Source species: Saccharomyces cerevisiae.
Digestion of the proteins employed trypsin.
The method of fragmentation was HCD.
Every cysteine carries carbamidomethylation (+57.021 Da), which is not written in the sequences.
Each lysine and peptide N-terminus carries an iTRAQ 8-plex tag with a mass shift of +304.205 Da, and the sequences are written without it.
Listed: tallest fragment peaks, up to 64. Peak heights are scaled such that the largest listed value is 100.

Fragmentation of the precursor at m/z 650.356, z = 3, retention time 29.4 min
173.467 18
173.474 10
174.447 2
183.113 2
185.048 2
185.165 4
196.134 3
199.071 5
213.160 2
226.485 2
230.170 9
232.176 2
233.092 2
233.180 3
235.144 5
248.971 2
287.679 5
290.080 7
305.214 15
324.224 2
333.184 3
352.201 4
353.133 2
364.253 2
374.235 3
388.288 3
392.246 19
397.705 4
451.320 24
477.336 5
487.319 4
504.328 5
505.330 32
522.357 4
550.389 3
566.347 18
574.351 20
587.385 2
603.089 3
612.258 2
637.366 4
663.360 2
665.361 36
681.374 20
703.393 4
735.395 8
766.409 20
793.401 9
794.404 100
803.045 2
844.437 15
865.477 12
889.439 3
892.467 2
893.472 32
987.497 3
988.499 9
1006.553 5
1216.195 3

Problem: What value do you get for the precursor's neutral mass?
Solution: It comes to 1948.046 Da, via (m/z − 1.00728) × 3.

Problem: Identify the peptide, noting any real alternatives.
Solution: SLCEVLVYDDK (very strong, 99%)

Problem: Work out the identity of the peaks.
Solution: b4 at 794.404, b3 at 665.361, b5 at 893.472, b2 at 505.330, y1 at 451.320, y3 at 681.374, a4 at 766.409, b1 at 392.246, y2 at 566.347, y4 at 844.437, tag ion at 305.214, a5 at 865.477, internal-CE at 290.080, a2 at 477.336, b6 at 1006.553, a3 at 637.366, internal-VL-CO at 185.165, b2-H2O at 487.319, a1 at 364.253, y3-H2O at 663.360, internal-VL at 213.160

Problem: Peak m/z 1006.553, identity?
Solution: m/z 1006.553: b6, the first 6 residues (SLCEVL), charge 1+.

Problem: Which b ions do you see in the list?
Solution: b1, b2, b3, b4, b5 and b6.